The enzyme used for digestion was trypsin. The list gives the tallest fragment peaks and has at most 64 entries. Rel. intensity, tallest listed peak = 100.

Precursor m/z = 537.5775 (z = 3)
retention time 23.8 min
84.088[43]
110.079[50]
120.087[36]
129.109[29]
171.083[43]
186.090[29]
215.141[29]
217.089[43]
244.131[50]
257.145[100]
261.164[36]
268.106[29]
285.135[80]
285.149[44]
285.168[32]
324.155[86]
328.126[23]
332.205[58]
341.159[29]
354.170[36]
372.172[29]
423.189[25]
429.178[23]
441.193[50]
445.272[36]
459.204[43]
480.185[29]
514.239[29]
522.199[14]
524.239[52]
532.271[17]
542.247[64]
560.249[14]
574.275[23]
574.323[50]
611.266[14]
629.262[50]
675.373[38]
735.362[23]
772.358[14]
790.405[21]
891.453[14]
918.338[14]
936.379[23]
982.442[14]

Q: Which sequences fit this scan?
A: HFSSTC(cam)TDTELANK
ID confidence: 0.99

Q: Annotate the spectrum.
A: 257.145 a2 | 285.135 b2 | 542.247 b5-H2O | 244.131 y2-NH3 | 441.193 b4-H2O | 574.323 y5 | 459.204 b4 | 675.373 y6 | 445.272 y4 | 372.172 b3 | 423.189 int FSST | 790.405 y7 | 560.249 b5 | 611.266 y11-H2O 2+ | 891.453 y8 | 918.338 b8-H2O